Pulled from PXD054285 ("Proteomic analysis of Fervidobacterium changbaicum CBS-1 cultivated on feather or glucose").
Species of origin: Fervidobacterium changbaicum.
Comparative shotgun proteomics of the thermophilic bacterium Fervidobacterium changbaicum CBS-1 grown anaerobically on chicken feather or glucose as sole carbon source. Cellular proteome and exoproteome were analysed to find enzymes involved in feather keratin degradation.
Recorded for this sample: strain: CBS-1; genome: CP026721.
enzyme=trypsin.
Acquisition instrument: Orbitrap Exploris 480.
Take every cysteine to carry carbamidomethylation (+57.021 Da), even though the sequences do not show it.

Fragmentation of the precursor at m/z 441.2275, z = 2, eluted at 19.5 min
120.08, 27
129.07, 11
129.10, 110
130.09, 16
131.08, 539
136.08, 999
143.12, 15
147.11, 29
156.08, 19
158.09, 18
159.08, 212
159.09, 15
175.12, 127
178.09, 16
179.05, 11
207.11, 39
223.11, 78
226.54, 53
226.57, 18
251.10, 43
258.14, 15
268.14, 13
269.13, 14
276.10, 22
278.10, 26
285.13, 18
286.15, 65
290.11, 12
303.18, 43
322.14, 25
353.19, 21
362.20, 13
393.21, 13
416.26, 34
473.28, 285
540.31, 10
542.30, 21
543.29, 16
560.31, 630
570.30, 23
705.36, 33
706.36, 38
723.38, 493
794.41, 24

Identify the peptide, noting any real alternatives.
SAYSGIQR, 99%

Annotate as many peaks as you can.
| m/z | ion |
|---|---|
| 131.08 | a2 |
| 136.08 | Y immonium |
| 158.09 | y1-NH3 |
| 159.08 | b2 |
| 175.12 | y1 |
| 223.11 | internal YS-CO |
| 251.10 | internal YS |
| 258.14 | internal SGI |
| 286.15 | y2-NH3 |
| 303.18 | y2 |
| 322.14 | b3 |
| 353.19 | y6-H2O++ |
| 416.26 | y3 |
| 473.28 | y4 |
| 542.30 | y5-H2O |
| 560.31 | y5 |
| 705.36 | y6-H2O |
| 706.36 | y6-NH3 |
| 723.38 | y6 |
| 794.41 | y7 |